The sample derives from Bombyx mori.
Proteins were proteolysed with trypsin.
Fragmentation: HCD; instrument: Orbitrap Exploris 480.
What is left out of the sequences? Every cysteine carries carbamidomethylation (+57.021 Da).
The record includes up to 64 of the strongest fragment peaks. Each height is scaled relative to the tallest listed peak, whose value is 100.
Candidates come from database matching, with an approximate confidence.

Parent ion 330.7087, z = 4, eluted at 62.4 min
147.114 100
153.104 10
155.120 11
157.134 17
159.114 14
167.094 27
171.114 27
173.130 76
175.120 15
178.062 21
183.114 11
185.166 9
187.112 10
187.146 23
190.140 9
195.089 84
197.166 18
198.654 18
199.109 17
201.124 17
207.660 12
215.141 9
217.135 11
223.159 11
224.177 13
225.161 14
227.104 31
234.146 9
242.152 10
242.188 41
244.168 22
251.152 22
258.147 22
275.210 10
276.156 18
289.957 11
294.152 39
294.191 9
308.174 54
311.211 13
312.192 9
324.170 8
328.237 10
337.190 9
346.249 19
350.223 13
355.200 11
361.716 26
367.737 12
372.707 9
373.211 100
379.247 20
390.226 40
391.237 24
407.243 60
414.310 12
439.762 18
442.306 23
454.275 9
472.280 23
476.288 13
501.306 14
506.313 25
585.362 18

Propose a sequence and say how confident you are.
{"KLSIVGHLVPEK": "99%"}

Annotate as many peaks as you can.
y1 at 147.114, y3++ at 187.112, b2-H2O at 224.177, b2-NH3 at 225.161, b2 at 242.188, y2-H2O at 258.147, y2 at 276.156, GHL internal at 308.174, b3-H2O at 311.211, b3-NH3 at 312.192, HLV internal at 350.223, y3-H2O at 355.200, y6++ at 361.716, y3 at 373.211, y7++ at 390.226, IVGH internal at 407.243, a4 at 414.310, y8++ at 439.762, b4 at 442.306, y4 at 472.280, y5 at 585.362

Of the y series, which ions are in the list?
y1, y2, y3, y4, y5, y6, y7 and y8.

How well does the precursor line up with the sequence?
Compared with the calculated m/z (330.7066), the error amounts to +6.4 ppm.

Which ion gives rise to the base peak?
The ion observed at m/z 147.114 is y1. It represents the last residue (K), charge 1+.

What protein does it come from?
Apolipophorins (A0A8R2AHC4), residues 2334 to 2345; it is shared, with other genes numbering 2.